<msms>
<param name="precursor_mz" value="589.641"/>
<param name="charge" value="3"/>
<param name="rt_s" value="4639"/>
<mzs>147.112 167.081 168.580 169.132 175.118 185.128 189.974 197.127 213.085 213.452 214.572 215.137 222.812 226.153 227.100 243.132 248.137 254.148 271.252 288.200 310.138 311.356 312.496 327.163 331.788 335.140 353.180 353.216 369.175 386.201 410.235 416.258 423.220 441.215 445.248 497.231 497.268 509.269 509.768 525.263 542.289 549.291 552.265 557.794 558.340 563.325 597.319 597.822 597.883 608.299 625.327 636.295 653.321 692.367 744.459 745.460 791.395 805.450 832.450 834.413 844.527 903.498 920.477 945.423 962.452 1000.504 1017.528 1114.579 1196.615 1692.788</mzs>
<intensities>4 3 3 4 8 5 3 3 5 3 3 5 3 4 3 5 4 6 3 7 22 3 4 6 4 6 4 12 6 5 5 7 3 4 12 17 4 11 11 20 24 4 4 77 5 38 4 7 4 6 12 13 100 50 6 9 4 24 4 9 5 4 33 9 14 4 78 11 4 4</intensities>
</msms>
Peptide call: [Carbamidomethyl]-VPVGDQPPDIEFQIR (0.75); something unlisted (0.25)
Neutral mass: 1765.901 Da
What each peak is: 653.32 b6, 1017.53 y8, 557.79 y9^2, 692.37 y5, 563.33 y4, 920.48 y7, 805.45 y6, 310.14 PPD internal, 525.26 b5, 497.23 PVGDQ internal, 962.45 b9, 636.30 b6-NH3, 353.22 b3, 625.33 a6, 509.77 y8^2+i, 1114.58 y9, 509.27 y8^2, 945.42 b9-NH3, 175.12 y1, 416.26 y3, 288.20 y2, 369.18 PVGD internal, 254.15 b2, 410.24 b4, 243.13 IE internal, 213.09 PD internal, 215.14 IE-CO internal, 1000.50 y8-NH3, 552.27 PPDIE internal, 169.13 PV-CO internal, 497.27 a5, 226.15 a2, 423.22 PPDI internal, 197.13 PV internal

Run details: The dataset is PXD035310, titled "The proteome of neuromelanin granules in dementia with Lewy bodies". Sample organism: Homo sapiens. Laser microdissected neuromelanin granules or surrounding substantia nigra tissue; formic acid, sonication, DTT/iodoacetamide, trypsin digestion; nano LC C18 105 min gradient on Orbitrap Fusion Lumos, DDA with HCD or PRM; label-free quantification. Enzyme used for proteolysis: trypsin. For these measurements the instrument was Orbitrap Fusion Lumos and fragmentation was done by HCD.